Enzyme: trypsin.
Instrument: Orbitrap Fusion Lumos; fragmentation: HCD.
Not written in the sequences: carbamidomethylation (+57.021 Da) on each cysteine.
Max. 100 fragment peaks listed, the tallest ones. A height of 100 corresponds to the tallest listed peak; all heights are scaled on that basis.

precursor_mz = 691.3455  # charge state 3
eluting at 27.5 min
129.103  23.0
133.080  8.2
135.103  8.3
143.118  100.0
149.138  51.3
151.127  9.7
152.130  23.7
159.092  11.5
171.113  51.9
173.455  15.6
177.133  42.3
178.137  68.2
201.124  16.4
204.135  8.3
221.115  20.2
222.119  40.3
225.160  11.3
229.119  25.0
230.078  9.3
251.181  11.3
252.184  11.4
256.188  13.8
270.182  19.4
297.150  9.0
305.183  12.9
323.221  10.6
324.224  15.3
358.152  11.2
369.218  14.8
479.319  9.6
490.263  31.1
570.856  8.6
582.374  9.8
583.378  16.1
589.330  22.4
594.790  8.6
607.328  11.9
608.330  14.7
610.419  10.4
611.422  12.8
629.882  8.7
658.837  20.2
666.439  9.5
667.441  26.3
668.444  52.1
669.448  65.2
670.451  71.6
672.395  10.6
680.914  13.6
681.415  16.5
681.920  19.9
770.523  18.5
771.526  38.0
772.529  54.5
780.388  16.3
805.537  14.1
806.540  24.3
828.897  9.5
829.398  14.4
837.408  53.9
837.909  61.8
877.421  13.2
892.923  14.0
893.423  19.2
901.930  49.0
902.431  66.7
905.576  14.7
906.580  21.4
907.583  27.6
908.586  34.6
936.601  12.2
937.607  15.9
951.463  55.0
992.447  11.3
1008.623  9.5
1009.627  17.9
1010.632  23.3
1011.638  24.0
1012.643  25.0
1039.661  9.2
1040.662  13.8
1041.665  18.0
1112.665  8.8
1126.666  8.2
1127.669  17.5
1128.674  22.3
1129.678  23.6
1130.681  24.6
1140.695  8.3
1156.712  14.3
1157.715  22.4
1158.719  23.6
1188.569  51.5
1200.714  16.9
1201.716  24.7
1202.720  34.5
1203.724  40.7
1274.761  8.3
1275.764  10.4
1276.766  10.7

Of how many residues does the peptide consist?
Residue count: 19.

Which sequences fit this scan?
AVVENGWKPVDCQVGQTGK (prob. 0.99)

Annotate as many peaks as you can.
143.118 [a2] | 902.431 [y16++ 13C] | 837.909 [y15++ 13C] | 951.463 [y17++] | 837.408 [y15++] | 171.113 [b2] | 1188.569 [y11] | 901.930 [y16++] | 490.263 [y5] | 129.103 [y1-H2O] | 589.330 [y6] | 658.837 [y12++] | 270.182 [b3] | 893.423 [y16-NH3++] | 780.388 [y14++] | 829.398 [y15-NH3++ 13C] | 892.923 [y16-H2O++] | 877.421 [y8] | 305.183 [y3] | 159.092 [W immonium] | 992.447 [y9] | 358.152 [internal-NGW] | 828.897 [y15-NH3++] | 594.790 [y11++] | 204.135 [y2]

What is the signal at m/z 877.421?
Peak m/z 877.421 -> y8: the last 8 residues (CQVGQTGK), charge 1+.